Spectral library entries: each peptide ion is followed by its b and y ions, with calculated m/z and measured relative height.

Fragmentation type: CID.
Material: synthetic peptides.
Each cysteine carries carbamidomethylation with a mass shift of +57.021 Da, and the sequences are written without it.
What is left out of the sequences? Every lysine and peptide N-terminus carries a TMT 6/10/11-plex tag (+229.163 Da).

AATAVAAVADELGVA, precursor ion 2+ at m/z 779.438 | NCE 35
643.398 33 b5
674.336 50 y7
714.435 50 b6
785.472 17 b7
884.540 100 b8
955.577 50 b9

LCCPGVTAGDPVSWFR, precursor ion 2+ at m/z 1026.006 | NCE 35
343.254 3 b1
503.285 6 b2
508.267 1 y3
595.299 2 y4
663.316 11 b3
774.867 6 y14 2+
791.420 100 y6
817.390 5 b5
916.458 15 b6
963.468 3 y8
1034.505 2 y9
1088.543 5 b8
1135.553 8 y10
1145.564 3 b9
1234.621 1 y11
1260.591 86 b10
1291.643 2 y12
1388.696 15 y13
1456.713 3 b12
1548.726 4 y14
1708.757 5 y15
1876.892 1 b15

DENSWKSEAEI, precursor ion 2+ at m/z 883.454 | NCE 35
345.197 8 b1
474.240 6 b2
588.283 5 b3
609.830 20 b6 2+
653.346 10 b7 2+
675.315 5 b4
717.867 44 b8 2+
753.385 30 b9 2+
817.907 100 b10 2+
861.394 6 b5
905.514 7 y6
1091.593 6 y7
1178.625 4 y8
1218.652 2 b6
1292.668 7 y9
1421.711 6 y10

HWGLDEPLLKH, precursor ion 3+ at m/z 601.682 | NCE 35
313.713 7 y3 2+
367.229 5 b1
418.781 41 y5 2+
419.724 27 b5 2+
483.303 20 y6 2+
484.245 20 b6 2+
513.335 27 y2
532.772 12 b7 2+
553.308 7 b2
589.314 20 b8 2+
626.419 10 y3
718.909 5 y10 2+
723.414 5 b4
739.503 2 y4
824.485 100 b10 2+
836.556 10 y5
838.441 37 b5
967.484 22 b6

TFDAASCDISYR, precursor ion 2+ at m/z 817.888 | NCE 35
331.218 7 b1
338.182 1 y2
425.214 5 y3
450.698 2 y7 2+
478.286 6 b2
521.735 5 y9 2+
538.298 74 y4
593.313 100 b3
653.325 3 y5
664.350 11 b4
735.387 15 b5
822.419 3 b6
900.388 10 y7
971.425 10 y8
982.450 3 b7
1042.462 92 y9
1097.477 75 b8
1157.489 10 y10
1210.561 11 b9
1297.593 5 b10
1304.558 14 y11
1460.656 5 b11

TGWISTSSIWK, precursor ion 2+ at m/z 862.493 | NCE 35
331.218 19 b1
376.276 46 y1
388.239 21 b2
562.355 91 y2
574.319 79 b3
575.837 25 y8 2+
675.439 20 y3
687.403 73 b4
762.471 29 y4
774.435 35 b5
849.503 33 y5
875.482 12 b6
950.551 36 y6
962.514 16 b7
1037.583 100 y7
1049.547 27 b8
1150.667 55 y8
1162.631 36 b9
1336.746 14 y9
1348.710 29 b10
1393.768 23 y10